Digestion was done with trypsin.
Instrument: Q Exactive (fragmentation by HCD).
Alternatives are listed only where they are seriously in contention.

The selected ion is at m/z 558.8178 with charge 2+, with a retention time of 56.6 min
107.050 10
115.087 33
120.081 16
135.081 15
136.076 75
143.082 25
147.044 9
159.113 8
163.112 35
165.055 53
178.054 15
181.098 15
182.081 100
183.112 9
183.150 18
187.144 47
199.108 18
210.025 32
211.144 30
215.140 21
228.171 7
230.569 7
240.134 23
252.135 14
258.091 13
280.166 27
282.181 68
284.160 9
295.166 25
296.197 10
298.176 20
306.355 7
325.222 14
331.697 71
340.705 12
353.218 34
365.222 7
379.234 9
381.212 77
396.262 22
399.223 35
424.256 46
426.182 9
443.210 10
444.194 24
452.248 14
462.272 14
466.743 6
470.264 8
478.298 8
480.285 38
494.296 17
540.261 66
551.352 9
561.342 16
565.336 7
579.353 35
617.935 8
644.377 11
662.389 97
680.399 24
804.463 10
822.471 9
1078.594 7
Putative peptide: AAPLAPTVTIY (near certain)
Modified residues: none
Chemical formula: C53H85N11O15
Bonds covered: 6 of 10
Neutral mass: 1115.621 Da
Cleavage: one end was not made by the enzyme
Order taken from the database: P6-T9
Identified fragments: a2 at 115.087, imm. Y at 136.076, b2 at 143.082, y1 at 182.081, b3 at 240.134, int PTV-H2O at 280.166, int APL at 282.181, y2 at 295.166, int PTV at 298.176, a4 at 325.222, b4 at 353.218, int PLAP at 379.234, a5 at 396.262, int PTVT at 399.223, b5 at 424.256, int PLAPT at 480.285, int PLAPTV at 579.353, b9-H2O at 804.463, b9 at 822.471